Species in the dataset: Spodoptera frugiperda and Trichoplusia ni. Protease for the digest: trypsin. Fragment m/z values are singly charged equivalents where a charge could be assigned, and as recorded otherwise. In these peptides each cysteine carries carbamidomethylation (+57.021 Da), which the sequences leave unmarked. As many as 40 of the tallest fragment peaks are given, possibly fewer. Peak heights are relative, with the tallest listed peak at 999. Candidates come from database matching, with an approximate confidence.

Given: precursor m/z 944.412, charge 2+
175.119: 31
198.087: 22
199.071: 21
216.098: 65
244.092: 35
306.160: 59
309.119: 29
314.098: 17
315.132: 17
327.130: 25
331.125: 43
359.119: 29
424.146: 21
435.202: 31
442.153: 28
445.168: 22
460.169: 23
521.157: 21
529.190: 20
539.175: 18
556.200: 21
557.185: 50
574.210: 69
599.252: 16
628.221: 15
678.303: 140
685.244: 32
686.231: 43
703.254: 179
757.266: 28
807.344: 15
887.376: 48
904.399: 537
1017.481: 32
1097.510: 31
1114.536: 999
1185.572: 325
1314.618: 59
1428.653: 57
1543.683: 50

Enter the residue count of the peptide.
A total of 16 residues.

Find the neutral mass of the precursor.
1886.809 Da, calculated as (m/z − 1.00728) × 2.

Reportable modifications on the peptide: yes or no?
Yes, this peptide carries acetylation on the N-terminus.

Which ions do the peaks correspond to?
- y(1), 175.119
- internal SQ-H2O, 198.087
- b(2)-H2O, 199.071
- internal SQ, 216.098
- internal QD, 244.092
- y(2), 306.160
- internal NEA, 315.132
- b(3)-H2O, 327.130
- internal SQD, 331.125
- internal DNE, 359.119
- y(3), 435.202
- b(4)-H2O, 442.153
- internal SQDN, 445.168
- b(4), 460.169
- b(5)-H2O, 556.200
- b(5)-NH3, 557.185
- b(5), 574.210
- y(5), 678.303
- b(6)-H2O, 685.244
- b(6)-NH3, 686.231
- b(6), 703.254
- b(7)-NH3, 757.266
- y(6), 807.344
- y(7)-NH3, 887.376
- y(7), 904.399
- y(8), 1017.481
- y(9)-NH3, 1097.510
- y(9), 1114.536
- y(10), 1185.572
- y(11), 1314.618
- y(12), 1428.653
- y(13), 1543.683

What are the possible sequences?
1. [Acetyl]-SSQDNEAPLPEGWEMR	very strong

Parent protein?
Peptidyl-prolyl cis-trans isomerase (LOC113499248, A0A7E5W5F6, Trichoplusia ni), residues 2 to 17.

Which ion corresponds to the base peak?
m/z 1114.536, ion y(9), the last 9 residues (PLPEGWEMR), charge 1+.

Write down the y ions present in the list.
y1, y2, y3, y5, y6, y7, y8, y9, y10, y11, y12 and y13.